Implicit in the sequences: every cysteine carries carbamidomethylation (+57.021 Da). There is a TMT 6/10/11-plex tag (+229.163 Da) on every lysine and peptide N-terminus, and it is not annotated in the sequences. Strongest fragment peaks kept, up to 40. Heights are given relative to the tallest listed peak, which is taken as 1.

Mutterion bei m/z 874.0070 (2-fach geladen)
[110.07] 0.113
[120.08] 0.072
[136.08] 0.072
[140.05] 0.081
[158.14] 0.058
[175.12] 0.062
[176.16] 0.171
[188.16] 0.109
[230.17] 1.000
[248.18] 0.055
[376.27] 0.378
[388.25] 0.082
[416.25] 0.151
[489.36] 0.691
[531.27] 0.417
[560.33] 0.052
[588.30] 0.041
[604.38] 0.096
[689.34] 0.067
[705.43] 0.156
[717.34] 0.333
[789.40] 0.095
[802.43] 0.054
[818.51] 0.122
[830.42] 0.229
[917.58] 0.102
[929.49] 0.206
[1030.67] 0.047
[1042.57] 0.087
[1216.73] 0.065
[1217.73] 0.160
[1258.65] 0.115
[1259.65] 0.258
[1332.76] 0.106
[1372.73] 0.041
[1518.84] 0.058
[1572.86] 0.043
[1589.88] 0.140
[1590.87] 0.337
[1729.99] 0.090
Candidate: WDGEIVITDLK - confident
Explained intensity: 67%
Protein: Oxysterol-binding protein (NEMVEDRAFT_v1g50345, A7SK18)
Organism: Nematostella vectensis
Fragment matches:
y1	376.27
y2	489.36
y3	604.38
y4	705.43
y5	818.51
y6	917.58
y7	1030.67
y9	1216.73
b1	416.25
b2	531.27
b3	588.30
b4	717.34
b5	830.42
b6	929.49
b7	1042.57
b9	1258.65
a1	388.25
a4	689.34
a5	802.43
cleaved tag	230.17

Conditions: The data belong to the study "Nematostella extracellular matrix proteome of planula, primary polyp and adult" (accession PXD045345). Sample from Nematostella vectensis. Conditions of this sample: material: decellularized mesoglea (extracellular matrix). Protein digestion was performed with trypsin. Mass spectrometer: Q Exactive.